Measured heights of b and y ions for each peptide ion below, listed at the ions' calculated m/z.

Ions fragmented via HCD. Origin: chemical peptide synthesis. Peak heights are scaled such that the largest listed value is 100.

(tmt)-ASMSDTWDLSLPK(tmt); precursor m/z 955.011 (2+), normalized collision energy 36
{"mz": 301.207, "i": 8} b1, {"mz": 376.276, "i": 48} y1,
{"mz": 388.239, "i": 8} b2, {"mz": 473.328, "i": 100} y2,
{"mz": 519.280, "i": 6} b3, {"mz": 586.413, "i": 9} y3,
{"mz": 606.312, "i": 4} b4, {"mz": 673.445, "i": 6} y4,
{"mz": 721.339, "i": 24} b5, {"mz": 786.529, "i": 9} y5,
{"mz": 822.386, "i": 9} b6, {"mz": 901.556, "i": 4} y6,
{"mz": 1008.466, "i": 3} b7, {"mz": 1123.493, "i": 23} b8,
{"mz": 1188.683, "i": 3} y8, {"mz": 1236.577, "i": 8} b9,
{"mz": 1323.609, "i": 11} b10, {"mz": 1436.693, "i": 5} b11

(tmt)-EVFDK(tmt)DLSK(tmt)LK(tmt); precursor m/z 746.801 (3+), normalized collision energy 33
{"mz": 359.213, "i": 30} b1, {"mz": 376.276, "i": 29} y1,
{"mz": 423.812, "i": 6} y3++, {"mz": 458.281, "i": 19} b2,
{"mz": 467.328, "i": 7} y4++, {"mz": 489.360, "i": 15} y2,
{"mz": 523.871, "i": 94} y5++, {"mz": 539.321, "i": 5} b5++,
{"mz": 581.384, "i": 6} y6++, {"mz": 596.834, "i": 65} b6++,
{"mz": 605.350, "i": 7} b3, {"mz": 653.376, "i": 10} b7++,
{"mz": 696.892, "i": 6} b8++, {"mz": 720.377, "i": 55} b4,
{"mz": 760.013, "i": 100} y7++, {"mz": 817.526, "i": 8} y8++,
{"mz": 846.618, "i": 6} y3, {"mz": 875.521, "i": 13} b9++,
{"mz": 891.061, "i": 16} y9++, {"mz": 932.063, "i": 12} b10++,
{"mz": 933.650, "i": 9} y4, {"mz": 940.595, "i": 23} y10++,
{"mz": 1046.734, "i": 20} y5, {"mz": 1192.661, "i": 25} b6

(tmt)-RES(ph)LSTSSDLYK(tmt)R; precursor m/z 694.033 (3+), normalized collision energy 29
{"mz": 175.119, "i": 16} y1, {"mz": 258.161, "i": 1} b2++,
{"mz": 266.692, "i": 1} y2++, {"mz": 341.660, "i": 1} b3++,
{"mz": 348.224, "i": 2} y3++, {"mz": 386.271, "i": 11} b1,
{"mz": 404.766, "i": 100} y4++, {"mz": 462.279, "i": 2} y5++,
{"mz": 505.795, "i": 3} y6++, {"mz": 515.314, "i": 5} b2,
{"mz": 549.311, "i": 4} y7++, {"mz": 599.835, "i": 5} y8++,
{"mz": 636.787, "i": 3} b9++, {"mz": 643.351, "i": 9} y9++,
{"mz": 699.893, "i": 18} y10++, {"mz": 783.392, "i": 2} y11++,
{"mz": 808.524, "i": 2} y4, {"mz": 953.490, "i": 3} b12++,
{"mz": 1272.567, "i": 4} b9

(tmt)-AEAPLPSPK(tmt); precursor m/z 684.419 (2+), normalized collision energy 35
{"mz": 301.207, "i": 25} b1, {"mz": 329.210, "i": 3} y4++,
{"mz": 376.276, "i": 8} y1, {"mz": 430.250, "i": 80} b2,
{"mz": 473.328, "i": 90} y2, {"mz": 501.287, "i": 73} b3,
{"mz": 560.361, "i": 9} y3, {"mz": 598.340, "i": 23} b4,
{"mz": 657.413, "i": 100} y4, {"mz": 711.424, "i": 46} b5,
{"mz": 770.497, "i": 7} y5, {"mz": 808.477, "i": 1} b6,
{"mz": 867.550, "i": 36} y6, {"mz": 895.509, "i": 11} b7,
{"mz": 938.587, "i": 10} y7, {"mz": 1067.630, "i": 3} y8

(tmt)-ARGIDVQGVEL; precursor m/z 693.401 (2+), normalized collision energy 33
{"mz": 132.102, "i": 3} y1, {"mz": 261.145, "i": 6} y2,
{"mz": 301.207, "i": 1} b1, {"mz": 360.213, "i": 1} y3,
{"mz": 371.724, "i": 38} b5++, {"mz": 421.258, "i": 6} b6++,
{"mz": 457.308, "i": 2} b2, {"mz": 485.288, "i": 20} b7++,
{"mz": 513.798, "i": 59} b8++, {"mz": 545.293, "i": 2} y5,
{"mz": 563.333, "i": 70} b9++, {"mz": 627.854, "i": 100} b10++,
{"mz": 644.361, "i": 3} y6, {"mz": 742.441, "i": 17} b5,
{"mz": 841.509, "i": 6} b6, {"mz": 969.568, "i": 10} b7,
{"mz": 1026.589, "i": 13} b8, {"mz": 1085.595, "i": 1} y10,
{"mz": 1125.658, "i": 11} b9, {"mz": 1254.700, "i": 2} b10

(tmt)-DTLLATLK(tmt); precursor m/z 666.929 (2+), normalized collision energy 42
{"mz": 345.197, "i": 100} b1, {"mz": 376.276, "i": 92} y1,
{"mz": 446.245, "i": 91} b2, {"mz": 489.360, "i": 35} y2,
{"mz": 559.329, "i": 85} b3, {"mz": 590.407, "i": 36} y3,
{"mz": 661.445, "i": 40} y4, {"mz": 672.413, "i": 61} b4,
{"mz": 743.450, "i": 38} b5, {"mz": 774.529, "i": 19} y5,
{"mz": 844.498, "i": 17} b6, {"mz": 887.613, "i": 6} y6,
{"mz": 957.582, "i": 5} b7, {"mz": 988.660, "i": 9} y7

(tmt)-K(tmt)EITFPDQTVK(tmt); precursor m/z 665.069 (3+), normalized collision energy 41
{"mz": 294.218, "i": 9} b1++, {"mz": 358.739, "i": 100} b2++,
{"mz": 376.276, "i": 73} y1, {"mz": 415.281, "i": 47} b3++,
{"mz": 465.805, "i": 54} b4++, {"mz": 475.344, "i": 40} y2,
{"mz": 539.339, "i": 17} b5++, {"mz": 576.392, "i": 34} y3,
{"mz": 587.428, "i": 16} b1, {"mz": 645.379, "i": 19} b7++,
{"mz": 704.450, "i": 27} y4, {"mz": 709.408, "i": 4} b8++,
{"mz": 716.471, "i": 33} b2, {"mz": 819.477, "i": 22} y5,
{"mz": 829.555, "i": 18} b3, {"mz": 916.530, "i": 29} y6,
{"mz": 930.602, "i": 19} b4, {"mz": 1063.599, "i": 3} y7,
{"mz": 1077.671, "i": 8} b5, {"mz": 1164.646, "i": 4} y8,
{"mz": 1289.751, "i": 5} b7

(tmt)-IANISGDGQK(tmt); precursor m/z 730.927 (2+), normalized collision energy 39
{"mz": 343.254, "i": 100} b1, {"mz": 376.276, "i": 54} y1,
{"mz": 414.291, "i": 53} b2, {"mz": 504.334, "i": 8} y2,
{"mz": 528.334, "i": 73} b3, {"mz": 561.356, "i": 99} y3,
{"mz": 641.418, "i": 24} b4, {"mz": 676.383, "i": 6} y4,
{"mz": 728.450, "i": 12} b5, {"mz": 733.404, "i": 18} y5,
{"mz": 785.472, "i": 4} b6, {"mz": 820.436, "i": 37} y6,
{"mz": 900.499, "i": 30} b7, {"mz": 933.520, "i": 9} y7,
{"mz": 957.520, "i": 3} b8, {"mz": 1047.563, "i": 12} y8,
{"mz": 1085.579, "i": 6} b9, {"mz": 1118.600, "i": 28} y9